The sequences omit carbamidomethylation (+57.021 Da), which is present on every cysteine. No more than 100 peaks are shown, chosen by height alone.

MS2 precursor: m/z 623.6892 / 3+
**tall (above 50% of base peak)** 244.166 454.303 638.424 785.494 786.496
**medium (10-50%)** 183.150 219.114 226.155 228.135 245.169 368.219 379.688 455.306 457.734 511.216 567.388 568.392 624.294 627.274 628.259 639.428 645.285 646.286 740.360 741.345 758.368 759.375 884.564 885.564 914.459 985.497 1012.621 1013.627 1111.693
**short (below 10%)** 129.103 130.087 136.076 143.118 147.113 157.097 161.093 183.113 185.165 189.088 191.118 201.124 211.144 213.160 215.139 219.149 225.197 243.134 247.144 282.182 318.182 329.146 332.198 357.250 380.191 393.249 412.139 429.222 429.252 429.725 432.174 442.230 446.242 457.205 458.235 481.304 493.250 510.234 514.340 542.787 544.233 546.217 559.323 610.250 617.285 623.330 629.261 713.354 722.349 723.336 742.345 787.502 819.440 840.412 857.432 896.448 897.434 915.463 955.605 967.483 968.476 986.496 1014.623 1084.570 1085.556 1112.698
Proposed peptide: TSQDNVLVGAVFALPLPK
Assignment confidence: 99%
Mods: none
Molecular formula: C86H141N21O25
Calculated mass: 1868.0407 Da
Error: +2.7 ppm
Share of listed intensity explained: 83%
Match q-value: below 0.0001
Taxon: Photorhabdus laumondii
Observed mass: 1868.046 Da
Fragment assignments:
y1-18 129.10
y1-17 130.09
y1 147.11
internal VG 157.10
a2 161.09
internal LP-28 183.15
internal VL-28 185.17
b2 189.09
internal FA-28 191.12
internal LP 211.14
internal VL 213.16
internal FA 219.11
internal VF-28 219.15
y2-18 226.16
internal VGA 228.14
y2 244.17
y2 13C 245.17
internal VF 247.14
internal ALP 282.18
internal AVF 318.18
internal DNV 329.15
internal FAL 332.20
y3 357.25
y7^2 393.25
internal FALP 429.25
b4 432.17
internal DNVL 442.23
y4 454.30
y4 13C 455.31
internal QDNV 457.21
b5 546.22
y5 567.39
y5 13C 568.39
a6 617.29
b6-18 627.27
b6-17 628.26
b6-17 13C 629.26
y6 638.42
y6 13C 639.43
b6 645.29
b6 13C 646.29
b7-18 740.36
b7-17 741.35
b7-17 13C 742.35
b7 758.37
b7 13C 759.38
y7 785.49
y7 13C 786.50
y7 13C2 787.50
b8-17 840.41
b8 857.43
y8 884.56
y8 13C 885.56
b9-18 896.45
b9-17 897.43
b9 914.46
b9 13C 915.46
y9 955.61
b10-18 967.48
b10-17 968.48
b10 985.50
b10 13C 986.50
y10 1012.62
y10 13C 1013.63
y10 13C2 1014.62
b11 1084.57
b11 13C 1085.56
y11 1111.69
y11 13C 1112.70

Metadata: This one is from Photorhabdus laumondii. Digested with trypsin. The instrument used was Q Exactive.